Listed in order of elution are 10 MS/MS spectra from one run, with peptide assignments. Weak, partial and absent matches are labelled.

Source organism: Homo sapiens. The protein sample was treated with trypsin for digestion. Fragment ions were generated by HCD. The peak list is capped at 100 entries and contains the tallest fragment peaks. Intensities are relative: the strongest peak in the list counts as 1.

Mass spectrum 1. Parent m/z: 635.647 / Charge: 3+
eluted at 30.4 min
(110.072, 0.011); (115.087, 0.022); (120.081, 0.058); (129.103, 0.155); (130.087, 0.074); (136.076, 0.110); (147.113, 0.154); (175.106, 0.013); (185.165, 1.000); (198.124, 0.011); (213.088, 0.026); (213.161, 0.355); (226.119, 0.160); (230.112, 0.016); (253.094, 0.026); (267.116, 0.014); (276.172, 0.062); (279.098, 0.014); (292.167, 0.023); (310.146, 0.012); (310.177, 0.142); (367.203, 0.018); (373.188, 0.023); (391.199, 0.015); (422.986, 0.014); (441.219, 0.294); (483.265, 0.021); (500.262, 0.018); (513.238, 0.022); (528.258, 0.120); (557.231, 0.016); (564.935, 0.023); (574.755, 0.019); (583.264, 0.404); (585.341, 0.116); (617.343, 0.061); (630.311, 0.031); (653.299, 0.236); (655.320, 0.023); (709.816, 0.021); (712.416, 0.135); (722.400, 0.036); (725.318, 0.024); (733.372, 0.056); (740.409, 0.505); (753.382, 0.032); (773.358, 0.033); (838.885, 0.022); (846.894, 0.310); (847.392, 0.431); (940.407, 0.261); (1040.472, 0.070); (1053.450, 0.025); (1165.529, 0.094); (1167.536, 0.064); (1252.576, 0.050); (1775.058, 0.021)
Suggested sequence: LVFKDHPQGTEPDMYK
Confidence: 99%
Competing matches: none in contention
Modified residues: none
Monoisotopic mass: 1903.9138 Da
Taxon: Homo sapiens
Fragment assignments: a2 (185.165); b6 (740.409); y14^2 13C (847.392); y10^2 (583.264); b2 (213.161); y14^2 (846.894); y3 (441.219); y8 (940.407); y5 (653.299); PQ internal (226.119); y1-18 (129.103); y1 (147.113); y2 (310.177); a6 (712.416); FKDH internal (528.258); b5-18 (585.341); imm. Y (136.076); y10 (1165.529); y1-17 (130.087); FK internal (276.172); imm. F (120.081); b6-18 (722.400); y13^2 (773.358); PD internal (213.088); DH internal (253.094); y2-18 (292.167); b8^2 (483.265); y10-17^2 (574.755); FKD internal (391.199); imm. H (110.072); PQ-28 internal (198.124)

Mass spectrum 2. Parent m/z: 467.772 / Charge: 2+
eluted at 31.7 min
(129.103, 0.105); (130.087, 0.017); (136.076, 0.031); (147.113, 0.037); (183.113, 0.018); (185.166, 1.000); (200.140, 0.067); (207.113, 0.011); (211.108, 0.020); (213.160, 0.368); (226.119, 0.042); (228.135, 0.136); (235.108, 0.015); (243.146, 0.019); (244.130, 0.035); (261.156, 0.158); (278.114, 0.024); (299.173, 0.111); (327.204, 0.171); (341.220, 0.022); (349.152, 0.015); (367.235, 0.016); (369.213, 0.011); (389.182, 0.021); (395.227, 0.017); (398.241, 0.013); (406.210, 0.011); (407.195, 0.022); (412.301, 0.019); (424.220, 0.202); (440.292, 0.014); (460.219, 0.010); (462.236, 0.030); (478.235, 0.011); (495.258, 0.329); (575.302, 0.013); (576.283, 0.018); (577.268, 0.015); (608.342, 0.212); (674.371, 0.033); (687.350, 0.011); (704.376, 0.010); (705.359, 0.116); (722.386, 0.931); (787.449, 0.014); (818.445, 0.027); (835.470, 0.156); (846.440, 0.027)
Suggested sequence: VLNLAYNK
Confidence: 99%
Competing matches: none in contention
Modified residues: none
Monoisotopic mass: 933.5284 Da
Taxon: Homo sapiens
Fragment assignments: a2 (185.166); y6 (722.386); b2 (213.160); y4 (495.258); y5 (608.342); y3 (424.220); b3 (327.204); y2 (261.156); y7 (835.470); LN internal (228.135); y6-17 (705.359); NLA internal (299.173); y1-18 (129.103); LN-28 internal (200.140); y1 (147.113); y2-17 (244.130); imm. Y (136.076); NLAY internal (462.236); y7-17 (818.445); YN internal (278.114); LNL internal (341.220); y3-17 (407.195); y2-18 (243.146); y1-17 (130.087); AY internal (235.108); AYN internal (349.152); b4 (440.292); y4-17 (478.235); AY-28 internal (207.113); y3-18 (406.210)

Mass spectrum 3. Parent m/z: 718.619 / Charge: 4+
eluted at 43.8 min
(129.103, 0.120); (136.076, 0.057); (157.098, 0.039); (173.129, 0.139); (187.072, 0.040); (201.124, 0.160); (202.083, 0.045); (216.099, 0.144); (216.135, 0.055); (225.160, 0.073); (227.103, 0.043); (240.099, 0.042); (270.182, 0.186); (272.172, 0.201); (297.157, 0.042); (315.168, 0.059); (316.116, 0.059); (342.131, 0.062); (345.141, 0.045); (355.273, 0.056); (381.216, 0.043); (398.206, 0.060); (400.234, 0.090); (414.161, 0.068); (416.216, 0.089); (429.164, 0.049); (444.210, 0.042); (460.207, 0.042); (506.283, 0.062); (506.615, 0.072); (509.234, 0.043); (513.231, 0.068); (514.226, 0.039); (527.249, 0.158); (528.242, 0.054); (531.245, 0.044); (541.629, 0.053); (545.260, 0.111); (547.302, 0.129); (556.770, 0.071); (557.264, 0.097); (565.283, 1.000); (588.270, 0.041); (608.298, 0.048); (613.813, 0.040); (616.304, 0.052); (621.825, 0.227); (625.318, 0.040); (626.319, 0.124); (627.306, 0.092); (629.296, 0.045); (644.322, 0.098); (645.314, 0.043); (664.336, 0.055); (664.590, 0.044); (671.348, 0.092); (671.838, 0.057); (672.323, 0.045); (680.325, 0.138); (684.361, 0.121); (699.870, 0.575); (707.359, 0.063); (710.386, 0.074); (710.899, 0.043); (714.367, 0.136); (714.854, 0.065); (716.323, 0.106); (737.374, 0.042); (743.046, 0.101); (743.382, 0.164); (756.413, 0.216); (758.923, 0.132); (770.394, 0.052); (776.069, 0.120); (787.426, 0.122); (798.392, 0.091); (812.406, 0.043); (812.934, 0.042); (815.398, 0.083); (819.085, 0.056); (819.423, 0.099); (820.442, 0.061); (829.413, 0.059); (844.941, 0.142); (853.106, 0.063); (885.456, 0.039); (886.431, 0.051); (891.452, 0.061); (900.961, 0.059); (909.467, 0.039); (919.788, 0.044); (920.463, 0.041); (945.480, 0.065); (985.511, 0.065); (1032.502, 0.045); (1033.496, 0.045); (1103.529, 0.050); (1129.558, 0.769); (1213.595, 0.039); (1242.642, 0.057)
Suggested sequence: LSNTEVSKEDQQLGVIPSFNHFQPR isolated at M+1
Confidence: 90%
Competing matches: none in contention
Modified residues: none
Monoisotopic mass: 2869.4359 Da
Taxon: Homo sapiens
Fragment assignments: y9^2 (565.283); y9 (1129.558); y12^2 (699.870); y10^2 (621.825); y13^2 (756.413); y2 (272.172); LGV internal (270.182); y19^3 13C (743.382); b2 (201.124); b5-18 (527.249); NT internal (216.099); a2 (173.129); b12^2 (680.325); y4 (547.302); b6-18 (626.319); y5 (684.361); y20^3 (776.069); GV-28 internal (129.103); b5 (545.260); y19^3 (743.046); y21^3 13C (819.423); b6 (644.322); b6-17 (627.306); y3 (400.234); b4 (416.216); y9-17^2 (556.770); y7 (945.480); y14^2 (820.442); b4-18 (398.206); b3 (315.168); y10 (1242.642); y21^3 (819.085); SK internal (216.135); b11^2 (616.304); b10 (1103.529); NTE internal (345.141); SN internal (202.083); y8 (1032.502); y24^3 (919.788); NTEV internal (444.210); b3-18 (297.157); SKED internal (460.207); GV internal (157.098)

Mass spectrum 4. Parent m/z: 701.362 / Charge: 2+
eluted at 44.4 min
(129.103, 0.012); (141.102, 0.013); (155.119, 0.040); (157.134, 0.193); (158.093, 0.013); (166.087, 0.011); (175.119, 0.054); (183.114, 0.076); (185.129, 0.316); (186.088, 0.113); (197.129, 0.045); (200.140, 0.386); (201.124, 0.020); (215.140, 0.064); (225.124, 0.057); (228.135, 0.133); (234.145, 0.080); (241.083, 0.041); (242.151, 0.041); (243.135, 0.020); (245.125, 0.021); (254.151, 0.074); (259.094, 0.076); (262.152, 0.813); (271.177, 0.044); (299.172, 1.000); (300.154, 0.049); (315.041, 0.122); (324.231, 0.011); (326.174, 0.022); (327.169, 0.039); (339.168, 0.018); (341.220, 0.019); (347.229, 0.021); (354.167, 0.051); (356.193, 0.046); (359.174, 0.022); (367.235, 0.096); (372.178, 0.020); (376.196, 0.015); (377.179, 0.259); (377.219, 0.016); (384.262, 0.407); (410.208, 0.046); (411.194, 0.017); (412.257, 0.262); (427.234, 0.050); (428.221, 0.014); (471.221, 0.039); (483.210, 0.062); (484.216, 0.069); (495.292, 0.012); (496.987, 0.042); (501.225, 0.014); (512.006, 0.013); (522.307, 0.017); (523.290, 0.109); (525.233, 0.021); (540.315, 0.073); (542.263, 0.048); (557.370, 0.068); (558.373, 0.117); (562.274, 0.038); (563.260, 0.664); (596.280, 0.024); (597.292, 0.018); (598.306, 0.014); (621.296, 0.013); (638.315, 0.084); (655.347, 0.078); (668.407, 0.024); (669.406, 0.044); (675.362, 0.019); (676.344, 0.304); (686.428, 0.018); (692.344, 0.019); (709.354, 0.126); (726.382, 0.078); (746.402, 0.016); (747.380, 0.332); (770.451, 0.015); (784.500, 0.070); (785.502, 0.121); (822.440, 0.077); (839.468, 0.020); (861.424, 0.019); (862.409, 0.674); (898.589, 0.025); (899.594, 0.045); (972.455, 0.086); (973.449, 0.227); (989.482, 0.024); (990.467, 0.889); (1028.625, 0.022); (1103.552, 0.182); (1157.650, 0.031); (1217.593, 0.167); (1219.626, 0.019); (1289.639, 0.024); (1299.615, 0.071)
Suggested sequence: IANIQDAIWN[Deamidated]SR
Confidence: 99%
Competing matches: none in contention
Modified residues: deamidation on N10
Monoisotopic mass: 1400.7048 Da
Taxon: Homo sapiens
Fragment assignments: b3 (299.172); y8 (990.467); y2 (262.152); y7 (862.409); y4 (563.260); a4 (384.262); NI-28 internal (200.140); y6 (747.380); b2 (185.129); y5 (676.344); b4 (412.257); y3 (377.179); y8-17 (973.449); a2 (157.134); y9 (1103.552); y10 (1217.593); NI internal (228.135); b7-17 (709.354); AN internal (186.088); b5-17 (523.290); y8-18 (972.455); b6-17 (638.315); b6 (655.347); b7 (726.382); b8-17 (822.440); b5 (540.315); y1 (175.119); ANIQ internal (427.234); DAI internal (300.154); NIQ internal (356.193); a3 (271.177); IQ internal (242.151); NIQD internal (471.221); y2-17 (245.125); b8 (839.468); b5-18 (522.307); y1-17 (158.093)

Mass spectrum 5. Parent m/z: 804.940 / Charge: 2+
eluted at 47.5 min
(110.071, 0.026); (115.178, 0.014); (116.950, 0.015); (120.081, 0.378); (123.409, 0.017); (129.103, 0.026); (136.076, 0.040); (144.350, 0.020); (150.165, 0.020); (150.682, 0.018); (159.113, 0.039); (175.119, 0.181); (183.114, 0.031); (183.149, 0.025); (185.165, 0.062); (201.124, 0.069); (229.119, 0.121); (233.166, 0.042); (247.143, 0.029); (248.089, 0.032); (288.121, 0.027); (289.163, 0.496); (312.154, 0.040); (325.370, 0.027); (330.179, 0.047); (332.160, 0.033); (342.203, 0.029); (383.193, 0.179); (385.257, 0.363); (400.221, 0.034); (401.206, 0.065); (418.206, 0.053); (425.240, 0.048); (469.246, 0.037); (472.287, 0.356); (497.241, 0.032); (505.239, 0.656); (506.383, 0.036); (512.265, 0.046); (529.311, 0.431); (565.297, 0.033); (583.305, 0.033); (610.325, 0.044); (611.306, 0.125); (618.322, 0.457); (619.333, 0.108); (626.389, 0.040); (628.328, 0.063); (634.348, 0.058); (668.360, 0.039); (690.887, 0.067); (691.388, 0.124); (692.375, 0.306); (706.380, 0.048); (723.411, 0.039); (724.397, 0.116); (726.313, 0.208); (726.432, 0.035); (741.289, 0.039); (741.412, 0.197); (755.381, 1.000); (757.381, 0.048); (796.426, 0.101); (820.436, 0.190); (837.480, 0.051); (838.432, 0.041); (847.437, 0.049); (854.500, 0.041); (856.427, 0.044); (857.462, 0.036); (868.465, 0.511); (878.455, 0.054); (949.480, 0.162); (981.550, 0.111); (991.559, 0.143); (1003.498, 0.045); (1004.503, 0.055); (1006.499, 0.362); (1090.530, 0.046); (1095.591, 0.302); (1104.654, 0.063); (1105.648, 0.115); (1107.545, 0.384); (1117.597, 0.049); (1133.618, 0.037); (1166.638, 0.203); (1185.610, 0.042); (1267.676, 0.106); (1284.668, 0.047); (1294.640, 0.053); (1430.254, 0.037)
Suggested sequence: IN[Deamidated]LTANLIHLSENR
Confidence: 99%
Competing matches: none in contention
Modified residues: deamidation on N2
Monoisotopic mass: 1607.8631 Da
Taxon: Homo sapiens
Fragment assignments: y6 (755.381); y4 (505.239); y7 (868.465); y2 (289.163); y5 (618.322); y9 (1095.591); y10 (1166.638); b7 (741.412); y1 (175.119); b9 (991.559); b6-17 (611.306); b2 (229.119); y8 (981.550); y11 (1267.676); parent-17^2 (796.426); a2 (201.124); y12^2 (690.887); N[Deamidated]LTA internal (401.206); b6 (628.328); b10 (1104.654); y11^2 (634.348); y3 (418.206); b8-17 (837.480); b4-18 (425.240); b6-18 (610.325); b8 (854.500); b7-18 (723.411); LTAN internal (400.221); b3 (342.203); imm. H (110.071)

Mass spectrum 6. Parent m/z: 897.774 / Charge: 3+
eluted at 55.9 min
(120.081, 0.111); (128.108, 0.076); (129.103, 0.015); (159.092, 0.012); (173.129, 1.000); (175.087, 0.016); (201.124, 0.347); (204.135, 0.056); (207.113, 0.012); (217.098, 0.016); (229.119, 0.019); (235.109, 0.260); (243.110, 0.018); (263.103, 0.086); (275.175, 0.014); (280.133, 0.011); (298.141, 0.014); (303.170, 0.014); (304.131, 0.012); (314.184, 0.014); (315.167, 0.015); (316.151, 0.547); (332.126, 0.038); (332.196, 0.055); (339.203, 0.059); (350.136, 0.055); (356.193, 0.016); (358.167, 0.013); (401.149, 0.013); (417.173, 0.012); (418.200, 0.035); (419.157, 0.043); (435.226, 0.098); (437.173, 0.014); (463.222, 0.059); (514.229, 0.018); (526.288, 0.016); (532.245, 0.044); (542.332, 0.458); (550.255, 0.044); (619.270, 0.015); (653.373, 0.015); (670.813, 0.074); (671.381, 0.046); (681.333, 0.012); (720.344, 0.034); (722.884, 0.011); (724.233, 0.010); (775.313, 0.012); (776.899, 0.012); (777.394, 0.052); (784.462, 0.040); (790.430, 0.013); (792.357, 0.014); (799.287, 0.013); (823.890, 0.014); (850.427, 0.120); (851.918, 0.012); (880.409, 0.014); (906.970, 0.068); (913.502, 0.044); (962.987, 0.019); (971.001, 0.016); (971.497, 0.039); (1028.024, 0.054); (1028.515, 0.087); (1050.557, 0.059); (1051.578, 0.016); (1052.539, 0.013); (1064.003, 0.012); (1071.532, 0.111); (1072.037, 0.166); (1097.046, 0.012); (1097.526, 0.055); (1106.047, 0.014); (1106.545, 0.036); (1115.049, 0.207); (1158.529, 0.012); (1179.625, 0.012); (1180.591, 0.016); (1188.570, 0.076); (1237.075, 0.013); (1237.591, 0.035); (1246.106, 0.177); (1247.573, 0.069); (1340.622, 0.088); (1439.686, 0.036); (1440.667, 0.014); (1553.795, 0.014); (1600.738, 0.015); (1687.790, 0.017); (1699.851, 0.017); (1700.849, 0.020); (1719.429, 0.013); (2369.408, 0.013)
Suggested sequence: SIDFSSNQ[Deamidated]IFLVC[Carbamidomethyl]EHELEPLQGK
Confidence: 85%
Competing matches: SIDFSSN[Deamidated]QIFLVC[Carbamidomethyl]EHELEPLQGK (10%)
Modified residues: deamidation on Q8 and carbamidomethylation on C13
Monoisotopic mass: 2690.2898 Da
Taxon: Homo sapiens
Fragment assignments (best match): a2 (173.129); b3 (316.151); y5 (542.332); b2 (201.124); FS internal (235.109); y19^2 (1115.049); y21^2 (1246.106); y18^2 13C (1072.037); y18^2 (1071.532); imm. F (120.081); a4 (435.226); DF internal (263.103); y20^2 (1188.570); b4 (463.222); y9 (1050.557); PLQ internal (339.203); y2 (204.135); DFS internal (350.136); y3 (332.196); y17^2 (1028.024); y6 (671.381); y8 (913.502); b5 (550.255); b5-18 (532.245); y7 (784.462); DFS-18 internal (332.126); y19-17^2 (1106.545); y21-17^2 (1237.591); ID internal (229.119); y16^2 (971.001); FS-18 internal (217.098); y3-17 (315.167); y6-18 (653.373); y1-18 (129.103); b6-18 (619.270); b3-18 (298.141); y19-18^2 (1106.047); y3-18 (314.184); y21-18^2 (1237.075); y10 (1179.625); FS-28 internal (207.113)

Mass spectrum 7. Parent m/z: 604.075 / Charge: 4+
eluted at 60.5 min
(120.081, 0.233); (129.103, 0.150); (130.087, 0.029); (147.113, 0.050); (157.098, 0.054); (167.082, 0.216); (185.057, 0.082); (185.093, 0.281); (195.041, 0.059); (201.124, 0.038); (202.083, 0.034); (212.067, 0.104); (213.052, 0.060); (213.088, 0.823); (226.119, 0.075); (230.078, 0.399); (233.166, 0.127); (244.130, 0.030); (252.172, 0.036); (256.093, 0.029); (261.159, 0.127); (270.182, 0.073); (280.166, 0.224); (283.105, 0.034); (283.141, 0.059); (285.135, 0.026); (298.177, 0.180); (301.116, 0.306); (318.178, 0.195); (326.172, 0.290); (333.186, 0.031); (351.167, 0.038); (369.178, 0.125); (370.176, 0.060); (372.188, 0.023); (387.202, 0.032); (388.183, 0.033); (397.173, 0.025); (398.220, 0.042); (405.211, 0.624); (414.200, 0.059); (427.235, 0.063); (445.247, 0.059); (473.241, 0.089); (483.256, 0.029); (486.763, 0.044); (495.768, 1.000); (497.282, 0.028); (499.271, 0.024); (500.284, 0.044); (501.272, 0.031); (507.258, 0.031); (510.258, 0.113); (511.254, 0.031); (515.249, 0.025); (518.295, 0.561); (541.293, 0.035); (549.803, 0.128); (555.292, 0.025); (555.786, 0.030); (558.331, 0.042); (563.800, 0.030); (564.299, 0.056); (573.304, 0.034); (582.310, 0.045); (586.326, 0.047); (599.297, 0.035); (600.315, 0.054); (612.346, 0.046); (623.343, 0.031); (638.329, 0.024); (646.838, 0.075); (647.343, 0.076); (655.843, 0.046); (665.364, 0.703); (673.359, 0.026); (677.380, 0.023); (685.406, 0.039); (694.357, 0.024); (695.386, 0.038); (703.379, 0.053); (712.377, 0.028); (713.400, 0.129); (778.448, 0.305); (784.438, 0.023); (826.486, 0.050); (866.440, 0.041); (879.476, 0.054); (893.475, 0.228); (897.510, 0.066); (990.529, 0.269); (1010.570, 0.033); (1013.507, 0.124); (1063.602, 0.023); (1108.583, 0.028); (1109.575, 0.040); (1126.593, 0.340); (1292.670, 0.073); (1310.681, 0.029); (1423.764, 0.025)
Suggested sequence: DNALTTIHFIPSIPDIFLSGNK
Confidence: 99%
Competing matches: none in contention
Modified residues: none
Monoisotopic mass: 2412.2689 Da
Taxon: Homo sapiens
Fragment assignments: y9^2 (495.768); PD internal (213.088); y6 (665.364); y4 (405.211); y5 (518.295); b2 (230.078); b10 (1126.593); b3 (301.116); y7 (778.448); IPD internal (326.172); PS internal (185.093); y9 (990.529); imm. F (120.081); y8 (893.475); IPS-18 internal (280.166); PS-18 internal (167.082); y3 (318.178); IPS internal (298.177); y1-18 (129.103); y2 (261.159); b9 (1013.507); PSIPD internal (510.258); b2-18 (212.067); PDIF internal (473.241); b12-18^2 13C (647.343); b12-18^2 (646.838); b12-18 (1292.670); b2-17 (213.052); FIPS internal (445.247); b4 (414.200); PS-28 internal (157.098); b13-18^2 (703.379); y1 (147.113); PDIFL internal (586.326); b12^2 (655.843); y5-18 (500.284); y9-18^2 (486.763); IHF internal (398.220); b8 (866.440); b10-17 (1109.575); SI internal (201.124); b3-18 (283.105); a2 (202.083); y4-17 (388.183); y4-18 (387.202); y6^2 (333.186); PSIPDI internal (623.343); b9^2 (507.258); y5-17 (501.272); b10^2 (563.800); y2-17 (244.130); b12 (1310.681); y1-17 (130.087); b10-18 (1108.583); PDIFLS internal (673.359); HF internal (285.135); b5 (515.249); b4-17 (397.173); b10-17^2 (555.292); b13 (1423.764); TIHF internal (499.271); LSGN internal (372.188)

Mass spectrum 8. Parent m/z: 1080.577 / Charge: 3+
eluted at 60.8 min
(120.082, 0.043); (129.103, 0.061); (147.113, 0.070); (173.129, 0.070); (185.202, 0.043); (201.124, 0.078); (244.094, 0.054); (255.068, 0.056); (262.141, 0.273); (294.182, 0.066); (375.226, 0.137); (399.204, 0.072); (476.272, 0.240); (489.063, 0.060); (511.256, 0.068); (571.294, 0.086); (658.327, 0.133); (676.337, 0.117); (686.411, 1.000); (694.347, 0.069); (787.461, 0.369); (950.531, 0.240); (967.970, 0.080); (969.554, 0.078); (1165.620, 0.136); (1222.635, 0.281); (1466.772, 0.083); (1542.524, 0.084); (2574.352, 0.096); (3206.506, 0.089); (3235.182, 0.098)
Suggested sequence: TVTASSFPFLEQLQLLELGSQYTPLTIDK
Confidence: 90%
Competing matches: none in contention
Modified residues: none
Monoisotopic mass: 3238.7013 Da
Taxon: Homo sapiens
Fragment assignments: y6 (686.411); y7 (787.461); y11 (1222.635); y2 (262.141); y8 (950.531); y4 (476.272); y3 (375.226); y10 (1165.620); b7-18 (676.337); b2 (201.124); a2 (173.129); y1 (147.113); b7 (694.347); y1-18 (129.103); imm. F (120.082)

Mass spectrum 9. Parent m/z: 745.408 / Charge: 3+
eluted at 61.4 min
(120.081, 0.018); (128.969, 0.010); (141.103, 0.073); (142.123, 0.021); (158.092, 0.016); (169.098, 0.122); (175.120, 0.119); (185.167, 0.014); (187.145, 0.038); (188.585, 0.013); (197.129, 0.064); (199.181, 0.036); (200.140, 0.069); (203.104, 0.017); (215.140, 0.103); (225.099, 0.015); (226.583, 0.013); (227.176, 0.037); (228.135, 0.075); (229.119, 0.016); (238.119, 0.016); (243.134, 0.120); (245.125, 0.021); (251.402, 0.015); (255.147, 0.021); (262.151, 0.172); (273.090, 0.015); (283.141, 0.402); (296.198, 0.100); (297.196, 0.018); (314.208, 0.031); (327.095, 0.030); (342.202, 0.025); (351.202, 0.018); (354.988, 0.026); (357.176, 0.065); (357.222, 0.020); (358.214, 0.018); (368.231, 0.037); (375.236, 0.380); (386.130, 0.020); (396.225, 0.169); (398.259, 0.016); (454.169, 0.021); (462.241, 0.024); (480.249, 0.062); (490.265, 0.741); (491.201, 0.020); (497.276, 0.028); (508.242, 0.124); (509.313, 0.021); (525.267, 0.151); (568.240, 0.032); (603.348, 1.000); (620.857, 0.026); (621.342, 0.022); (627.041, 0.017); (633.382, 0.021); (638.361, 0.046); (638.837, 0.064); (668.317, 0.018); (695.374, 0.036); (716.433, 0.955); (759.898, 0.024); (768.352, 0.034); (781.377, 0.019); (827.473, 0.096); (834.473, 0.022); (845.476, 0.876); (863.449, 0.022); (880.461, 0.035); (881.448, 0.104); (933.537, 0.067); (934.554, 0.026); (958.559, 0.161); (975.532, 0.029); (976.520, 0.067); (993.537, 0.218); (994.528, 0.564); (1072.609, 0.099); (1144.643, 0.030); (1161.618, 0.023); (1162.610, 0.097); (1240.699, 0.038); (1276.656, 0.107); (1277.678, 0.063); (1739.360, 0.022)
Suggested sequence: LTVLSHN[Deamidated]DLPANLEILDISR
Confidence: 75%
Competing matches: LTVLSHNDLPAN[Deamidated]LEILDISR (20%)
Taxon: Homo sapiens
Fragment assignments (best match): y5 (603.348); y6 (716.433); y7 (845.476); y4 (490.265); b9 (994.528); PAN internal (283.141); y3 (375.236); y2 (262.151); LPAN internal (396.225); y8 (958.559); PANLE internal (525.267); PA internal (169.098); LE internal (243.134); y1 (175.120); b12 (1276.656); b8 (881.448); b2 (215.140); b3-18 (296.198); y9 (1072.609); b11 (1162.610); y7-18 (827.473); NL internal (228.135); PA-28 internal (141.103); NL-28 internal (200.140); b9-18 (976.520); NLE internal (357.176); b2-18 (197.129); b12^2 (638.837); y11 (1240.699); a2 (187.145); IL internal (227.176); IL-28 internal (199.181); b13^2 (695.374); b3 (314.208); y11^2 (620.857); ILD internal (342.202); b14^2 (759.898); b6-18 (633.382); y2-17 (245.125); y3-18 (357.222); y3-17 (358.214); DL internal (229.119); y1-17 (158.092); SH internal (225.099)

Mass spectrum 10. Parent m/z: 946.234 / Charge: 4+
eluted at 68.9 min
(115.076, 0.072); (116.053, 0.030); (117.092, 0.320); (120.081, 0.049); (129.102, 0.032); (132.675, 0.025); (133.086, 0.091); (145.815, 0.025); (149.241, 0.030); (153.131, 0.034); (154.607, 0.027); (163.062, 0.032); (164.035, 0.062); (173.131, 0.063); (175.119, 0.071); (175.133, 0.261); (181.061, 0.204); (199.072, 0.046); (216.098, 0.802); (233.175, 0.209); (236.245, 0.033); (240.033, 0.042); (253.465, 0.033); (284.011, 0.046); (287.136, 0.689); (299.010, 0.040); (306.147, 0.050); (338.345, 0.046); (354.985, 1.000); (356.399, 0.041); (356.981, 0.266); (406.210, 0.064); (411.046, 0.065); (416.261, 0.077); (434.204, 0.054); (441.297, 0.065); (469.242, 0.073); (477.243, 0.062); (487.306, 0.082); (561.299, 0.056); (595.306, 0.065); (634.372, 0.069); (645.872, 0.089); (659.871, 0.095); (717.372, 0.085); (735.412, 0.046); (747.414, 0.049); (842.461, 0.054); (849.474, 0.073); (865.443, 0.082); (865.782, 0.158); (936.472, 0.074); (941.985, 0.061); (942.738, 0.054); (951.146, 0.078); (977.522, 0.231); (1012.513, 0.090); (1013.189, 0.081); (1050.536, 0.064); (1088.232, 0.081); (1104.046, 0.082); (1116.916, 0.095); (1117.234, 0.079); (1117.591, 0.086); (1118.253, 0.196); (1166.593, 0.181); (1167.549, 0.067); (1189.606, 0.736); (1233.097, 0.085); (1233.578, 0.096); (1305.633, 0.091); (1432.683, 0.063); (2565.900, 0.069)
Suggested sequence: SQAFSLILAHHIMGAGFGFHNIKDPDQNTFAGLAR
Confidence: 90%
Competing matches: none in contention
Modified residues: none
Monoisotopic mass: 3780.8947 Da
Taxon: Homo sapiens
Fragment assignments: b2 (216.098); y11 (1189.606); b3 (287.136); y9 (977.522); b22-18^2 (1166.593); b12^2 (659.871); y31^3 (1116.916); y28^3 (1012.513); y5 (487.306); y26^3 (951.146); y4 (416.261); y8 (849.474); y1 (175.119); y6 (634.372); y11^2 (595.306); a4 (406.210); parent-17^4 (941.985); b4 (434.204); AFS internal (306.147); imm. F (120.081); b7 (747.414); y7 (735.412); b2-17 (199.072)